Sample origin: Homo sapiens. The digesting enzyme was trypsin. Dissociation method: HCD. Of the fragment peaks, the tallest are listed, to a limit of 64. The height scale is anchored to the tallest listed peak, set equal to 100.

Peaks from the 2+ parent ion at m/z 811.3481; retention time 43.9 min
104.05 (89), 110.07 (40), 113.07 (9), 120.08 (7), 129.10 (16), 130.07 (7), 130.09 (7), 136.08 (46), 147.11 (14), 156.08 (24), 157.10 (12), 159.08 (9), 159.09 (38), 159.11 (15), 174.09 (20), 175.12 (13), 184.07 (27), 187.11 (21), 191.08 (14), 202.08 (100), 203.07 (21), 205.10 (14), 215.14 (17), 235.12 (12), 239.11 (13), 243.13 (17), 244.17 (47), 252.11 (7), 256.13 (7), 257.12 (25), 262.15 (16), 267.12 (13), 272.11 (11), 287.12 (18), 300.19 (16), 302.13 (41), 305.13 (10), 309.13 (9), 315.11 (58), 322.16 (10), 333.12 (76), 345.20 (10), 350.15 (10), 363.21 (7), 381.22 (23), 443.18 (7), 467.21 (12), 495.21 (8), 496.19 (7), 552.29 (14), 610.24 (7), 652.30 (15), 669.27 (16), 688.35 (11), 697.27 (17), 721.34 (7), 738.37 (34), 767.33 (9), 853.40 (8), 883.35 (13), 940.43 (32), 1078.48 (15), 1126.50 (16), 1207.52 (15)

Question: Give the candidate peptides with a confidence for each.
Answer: (carb)-GTMYWSDWGNHPK 99%

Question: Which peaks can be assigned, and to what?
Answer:
147.11: y(1)
244.17: y(2)
381.22: y(3)
552.29: y(5)
738.37: y(6)
853.40: y(7)
940.43: y(8)
1126.50: y(9)
202.08: b(2)
333.12: b(3)
496.19: b(4)
129.10: y(1)-H2O
130.09: y(1)-NH3
363.21: y(3)-H2O
721.34: y(6)-NH3
184.07: b(2)-H2O
315.11: b(3)-H2O
174.09: a(2)
305.13: a(3)
203.07: internal SD
235.12: internal HP
252.11: internal NH
309.13: internal GNH
322.16: internal YW-CO
350.15: internal YW
495.21: internal WGNH
104.05: M immonium
110.07: H immonium
136.08: Y immonium
159.09: W immonium

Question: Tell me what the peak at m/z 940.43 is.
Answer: m/z 940.43 is labelled y(8), which refers to the last 8 residues (SDWGNHPK), charge 1+.

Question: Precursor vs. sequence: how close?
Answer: Theory gives m/z 811.3463; the error is then +2.3 ppm.

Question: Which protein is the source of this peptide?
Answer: Prolow-density lipoprotein receptor-related protein 1 (LRP1, Q07954), residues 4013 to 4025.